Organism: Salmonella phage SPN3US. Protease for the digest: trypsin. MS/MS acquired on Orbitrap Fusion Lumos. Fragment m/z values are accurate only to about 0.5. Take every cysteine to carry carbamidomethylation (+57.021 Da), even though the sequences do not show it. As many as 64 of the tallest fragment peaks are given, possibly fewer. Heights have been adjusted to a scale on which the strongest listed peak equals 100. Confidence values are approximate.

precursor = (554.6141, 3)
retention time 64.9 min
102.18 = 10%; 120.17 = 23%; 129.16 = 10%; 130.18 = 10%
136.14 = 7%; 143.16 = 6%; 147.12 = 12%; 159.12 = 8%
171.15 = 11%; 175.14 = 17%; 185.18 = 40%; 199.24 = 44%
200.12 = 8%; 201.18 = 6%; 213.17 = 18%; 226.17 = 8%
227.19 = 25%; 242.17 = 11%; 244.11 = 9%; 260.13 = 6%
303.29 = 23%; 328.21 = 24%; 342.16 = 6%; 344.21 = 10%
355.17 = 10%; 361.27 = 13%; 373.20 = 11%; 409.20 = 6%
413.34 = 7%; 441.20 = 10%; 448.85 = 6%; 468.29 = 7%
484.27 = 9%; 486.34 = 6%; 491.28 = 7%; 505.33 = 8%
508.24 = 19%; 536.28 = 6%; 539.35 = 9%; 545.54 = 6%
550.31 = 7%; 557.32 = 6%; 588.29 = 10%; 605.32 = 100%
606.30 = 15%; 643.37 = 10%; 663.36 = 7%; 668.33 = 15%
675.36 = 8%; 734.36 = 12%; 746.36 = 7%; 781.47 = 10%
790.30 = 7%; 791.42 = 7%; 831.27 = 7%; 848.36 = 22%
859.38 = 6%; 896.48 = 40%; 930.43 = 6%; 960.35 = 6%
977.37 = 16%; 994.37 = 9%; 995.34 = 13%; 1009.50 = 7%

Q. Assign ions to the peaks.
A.
| m/z | ion |
|---|---|
| 175.14 | y1 |
| 361.27 | y2 |
| 508.24 | y3 |
| 605.32 | y4 |
| 303.29 | y4^2 |
| 734.36 | y5 |
| 848.36 | y6 |
| 977.37 | y7 |
| 227.19 | b2 |
| 328.21 | b3 |
| 486.34 | b5 |
| 557.32 | b6 |
| 344.21 | y2-NH3 |
| 491.28 | y3-NH3 |
| 588.29 | y4-NH3 |
| 468.29 | b5-H2O |
| 539.35 | b6-H2O |
| 199.24 | a2 |
| 120.17 | immonium F |
| 159.12 | immonium W |
| 606.30 | y4 M+1 |

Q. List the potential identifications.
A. LLTSAAQENEPFWR [firm]

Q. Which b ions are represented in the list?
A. b2, b3, b5 and b6.

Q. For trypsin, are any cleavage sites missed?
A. No missed cleavages.

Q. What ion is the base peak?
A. Peak at m/z 605.32, assigned y4: the last 4 residues (PFWR), charge 1+.

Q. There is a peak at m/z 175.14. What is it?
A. m/z 175.14 is y1: the last residue (R), charge 1+.